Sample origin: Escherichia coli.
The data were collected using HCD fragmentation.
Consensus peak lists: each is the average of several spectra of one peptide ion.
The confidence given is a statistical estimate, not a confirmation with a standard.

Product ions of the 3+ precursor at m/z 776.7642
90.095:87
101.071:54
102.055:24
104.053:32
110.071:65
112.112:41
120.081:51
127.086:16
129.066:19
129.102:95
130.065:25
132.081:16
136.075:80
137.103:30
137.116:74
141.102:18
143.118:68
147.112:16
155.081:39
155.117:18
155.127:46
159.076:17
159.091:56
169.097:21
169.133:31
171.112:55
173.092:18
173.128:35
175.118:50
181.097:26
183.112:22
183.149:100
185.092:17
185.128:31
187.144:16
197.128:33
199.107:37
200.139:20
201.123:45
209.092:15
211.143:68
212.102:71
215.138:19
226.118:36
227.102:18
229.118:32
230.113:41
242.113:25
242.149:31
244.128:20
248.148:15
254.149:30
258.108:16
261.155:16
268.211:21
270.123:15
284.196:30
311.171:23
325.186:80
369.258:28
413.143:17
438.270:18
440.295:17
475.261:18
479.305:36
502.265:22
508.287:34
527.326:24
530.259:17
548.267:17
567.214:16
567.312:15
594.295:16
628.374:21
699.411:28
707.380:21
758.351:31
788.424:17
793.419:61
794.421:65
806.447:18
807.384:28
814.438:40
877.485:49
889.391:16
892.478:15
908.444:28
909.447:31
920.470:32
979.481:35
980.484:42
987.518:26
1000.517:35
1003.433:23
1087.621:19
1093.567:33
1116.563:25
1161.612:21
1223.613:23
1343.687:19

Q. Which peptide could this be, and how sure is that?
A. AVLAEK[Label:13C(6)15N(2)]ADAPLIQWDATSATLK[Label:13C(6)15N(2)]
Confidence: very high

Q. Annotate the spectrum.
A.
101.071 Imm-Q
102.055 Imm-E
137.116 y(1)-H2O
143.118 a(2)
155.127 y(1)
159.091 Imm-W
171.112 b(2)
258.108 internal ADA
268.211 y(2)
284.196 b(3)
369.258 y(3)
440.295 y(4)
527.326 y(5)
628.374 y(6)
699.411 y(7)
806.447 b(8)
814.438 y(8)
877.485 b(9)
892.478 b(17)-H2O++
987.518 y(18)++
1000.517 y(9)
1087.621 b(11)

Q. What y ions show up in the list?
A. y1, y2, y3, y4, y5, y6, y7, y8, y9 and y18.